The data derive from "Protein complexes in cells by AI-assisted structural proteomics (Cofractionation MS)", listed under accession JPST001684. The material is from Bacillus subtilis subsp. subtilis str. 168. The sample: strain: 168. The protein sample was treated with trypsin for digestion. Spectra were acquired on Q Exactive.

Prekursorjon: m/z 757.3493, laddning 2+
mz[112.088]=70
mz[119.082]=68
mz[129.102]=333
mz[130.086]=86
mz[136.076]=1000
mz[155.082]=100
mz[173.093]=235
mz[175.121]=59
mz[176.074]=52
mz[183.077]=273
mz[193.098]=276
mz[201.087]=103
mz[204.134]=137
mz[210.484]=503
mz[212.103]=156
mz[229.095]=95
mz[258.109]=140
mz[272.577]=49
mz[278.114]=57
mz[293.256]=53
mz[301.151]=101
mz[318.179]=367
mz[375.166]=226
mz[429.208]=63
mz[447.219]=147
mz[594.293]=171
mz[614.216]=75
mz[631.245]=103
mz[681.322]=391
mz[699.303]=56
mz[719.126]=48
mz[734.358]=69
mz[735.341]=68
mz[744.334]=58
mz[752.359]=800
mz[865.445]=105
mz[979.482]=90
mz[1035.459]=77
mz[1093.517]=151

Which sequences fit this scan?
EAGYNNIASFENGK, probability 0.99

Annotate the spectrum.
136.076 is imm. Y, 752.359 is y7, 681.322 is y6, 318.179 is y3, 129.102 is y1-H2O, 183.077 is b2-H2O, 173.093 is a2, 594.293 is y5, 1093.517 is y10, 447.219 is y4, 258.109 is b3, 204.134 is y2, 865.445 is y8, 201.087 is b2, 631.245 is b6-H2O, 301.151 is y3-NH3, 229.095 is int(NN), 979.482 is y9, 130.086 is y1-NH3, 734.358 is y7-H2O, 735.341 is y7-NH3, 429.208 is y4-H2O, 744.334 is b7-H2O, 278.114 is int(YN)

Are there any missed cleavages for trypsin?
No, none.

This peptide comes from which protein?
Chemotaxis protein CheV (cheV, P37599), residues 196 to 209.

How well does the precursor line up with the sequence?
-0.3 ppm, based on a calculated m/z of 757.3495.

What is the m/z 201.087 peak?
At m/z 201.087: b2, corresponding to the first 2 residues (EA), charge 1+.